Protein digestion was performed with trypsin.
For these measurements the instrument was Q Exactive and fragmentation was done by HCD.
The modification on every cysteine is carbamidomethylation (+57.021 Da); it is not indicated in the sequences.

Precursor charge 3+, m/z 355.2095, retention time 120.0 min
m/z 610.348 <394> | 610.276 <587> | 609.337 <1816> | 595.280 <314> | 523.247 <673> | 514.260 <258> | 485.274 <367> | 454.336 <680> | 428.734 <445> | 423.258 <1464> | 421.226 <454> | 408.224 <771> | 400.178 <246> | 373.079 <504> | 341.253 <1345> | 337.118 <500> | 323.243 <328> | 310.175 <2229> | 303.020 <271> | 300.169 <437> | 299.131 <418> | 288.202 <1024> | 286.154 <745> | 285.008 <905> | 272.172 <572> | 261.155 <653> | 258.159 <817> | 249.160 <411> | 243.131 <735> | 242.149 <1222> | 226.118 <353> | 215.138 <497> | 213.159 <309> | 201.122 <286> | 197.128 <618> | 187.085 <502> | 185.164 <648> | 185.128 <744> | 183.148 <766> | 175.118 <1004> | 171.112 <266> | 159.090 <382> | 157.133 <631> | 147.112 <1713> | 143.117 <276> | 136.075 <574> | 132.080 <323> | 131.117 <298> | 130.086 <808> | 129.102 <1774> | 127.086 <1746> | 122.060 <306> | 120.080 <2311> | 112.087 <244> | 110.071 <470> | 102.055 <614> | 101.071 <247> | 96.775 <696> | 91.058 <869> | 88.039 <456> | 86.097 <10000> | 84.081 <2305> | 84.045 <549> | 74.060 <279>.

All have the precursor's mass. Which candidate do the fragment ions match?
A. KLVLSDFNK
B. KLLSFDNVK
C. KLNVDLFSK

KLVLSDFNK, candidate A. In terms of matched b and y ions, the counts are 8 for A, 2 for B and 2 for C.

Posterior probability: 99%
Fragment assignments: 86.10 is Imm-L/I; 120.08 is Imm-F; 84.08 is Imm-K-17; 129.10 is y1-18; 147.11 is y1; 341.25 is b3; 130.09 is y1-17; 408.22 is y3; 454.34 is b4; 523.25 is y4; 261.16 is y2; 610.28 is y5; 88.04 is Imm-D; 323.24 is b3-18; 74.06 is y1^2